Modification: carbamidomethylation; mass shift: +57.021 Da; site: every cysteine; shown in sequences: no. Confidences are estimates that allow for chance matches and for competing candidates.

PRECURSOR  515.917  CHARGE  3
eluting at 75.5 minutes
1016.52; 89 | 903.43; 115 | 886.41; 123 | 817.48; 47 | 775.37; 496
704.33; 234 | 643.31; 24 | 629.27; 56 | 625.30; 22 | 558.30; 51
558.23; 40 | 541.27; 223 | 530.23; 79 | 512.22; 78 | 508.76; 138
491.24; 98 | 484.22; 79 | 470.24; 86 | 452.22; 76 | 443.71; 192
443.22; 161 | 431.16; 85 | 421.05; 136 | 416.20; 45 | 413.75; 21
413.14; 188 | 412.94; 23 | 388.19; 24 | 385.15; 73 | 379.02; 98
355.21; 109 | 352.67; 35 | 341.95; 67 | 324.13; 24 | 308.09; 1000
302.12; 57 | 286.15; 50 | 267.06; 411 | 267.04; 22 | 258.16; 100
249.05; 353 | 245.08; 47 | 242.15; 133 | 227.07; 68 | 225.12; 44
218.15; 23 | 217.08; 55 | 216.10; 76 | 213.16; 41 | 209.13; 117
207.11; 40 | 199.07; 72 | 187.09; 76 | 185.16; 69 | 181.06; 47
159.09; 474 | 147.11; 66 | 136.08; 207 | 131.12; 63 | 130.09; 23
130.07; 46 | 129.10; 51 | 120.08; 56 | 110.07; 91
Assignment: EDWVLQAYADHAK
Confidence: 0.99
PTMs: none
Elemental formula: C70H100N18O22
Explained intensity: 54%
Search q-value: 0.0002
Fragment annotation:
775.37: y7
159.09: immonium W
541.27: y5
136.08: immonium Y
443.71: y8-NH3^2
413.14: b3-H2O
443.22: y8-H2O^2
508.76: y9^2
242.15: LQ internal
886.41: y8-NH3
903.43: y8
355.21: y3
258.16: WV-CO internal
110.07: immonium H
1016.52: y9
470.24: y4
431.16: b3
530.23: b4
512.22: b4-H2O
452.22: y8^2
185.16: VL-CO internal
227.07: b2-H2O
147.11: y1
302.12: DW internal
217.08: a2
558.30: y10^2
129.10: y1-H2O
286.15: WV internal
245.08: b2
213.16: VL internal
352.67: y6^2
643.31: b5
324.13: ADH internal
388.19: y7^2
130.09: y1-NH3
218.15: y2
625.30: b5-H2O

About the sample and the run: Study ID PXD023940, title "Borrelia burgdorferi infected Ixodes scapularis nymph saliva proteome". The sample: organism: Ixodes scapularis; material: saliva. Proteolytic enzyme: trypsin. Acquisition was done on Q Exactive.